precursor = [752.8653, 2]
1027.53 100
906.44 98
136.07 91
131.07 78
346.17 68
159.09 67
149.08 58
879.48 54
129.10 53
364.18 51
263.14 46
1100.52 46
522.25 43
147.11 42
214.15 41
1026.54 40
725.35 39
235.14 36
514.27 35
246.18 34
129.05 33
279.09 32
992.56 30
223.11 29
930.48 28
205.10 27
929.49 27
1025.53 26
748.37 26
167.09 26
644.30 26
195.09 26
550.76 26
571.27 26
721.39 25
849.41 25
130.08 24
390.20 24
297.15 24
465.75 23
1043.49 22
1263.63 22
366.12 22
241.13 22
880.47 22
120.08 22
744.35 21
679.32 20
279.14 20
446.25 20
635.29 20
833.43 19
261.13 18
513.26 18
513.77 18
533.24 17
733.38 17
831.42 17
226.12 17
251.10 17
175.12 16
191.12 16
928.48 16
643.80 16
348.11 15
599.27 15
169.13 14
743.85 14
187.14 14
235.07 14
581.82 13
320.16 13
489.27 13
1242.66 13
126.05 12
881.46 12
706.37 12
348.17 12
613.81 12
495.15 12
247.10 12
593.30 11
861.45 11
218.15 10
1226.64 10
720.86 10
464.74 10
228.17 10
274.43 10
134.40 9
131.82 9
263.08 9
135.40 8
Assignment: FAWGHGTC[+57.0215]VVGGTR
How sure: good, 90%
Chemical formula: C66H97N21O18S
Monoisotopic mass: 1503.7041 Da
Error: +7.9 ppm
Bond coverage: 10 of 13
Observed mass: 1503.716 Da
Stretches of unproven order: C8-V9, G11-T13
Annotated peaks: 120.08: immonium F, 159.09: immonium W, 175.12: y1, 191.12: a2, 390.20: y4, 489.27: y5, 522.25: y10++, 550.76: y11++, 571.27: a5, 599.27: b5, 635.29: y12-NH3++, 643.80: y12++, 679.32: y13++, 743.85: p-H2O++, 744.35: p-NH3++, 748.37: y7, 849.41: y8, 906.44: y9, 1043.49: y10, 1100.52: y11

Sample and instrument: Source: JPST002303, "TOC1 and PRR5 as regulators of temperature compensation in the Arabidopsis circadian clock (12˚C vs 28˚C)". Source species: Arabidopsis thaliana. The enzyme used for digestion was trypsin. Run on Orbitrap Exploris 480, fragmented with HCD.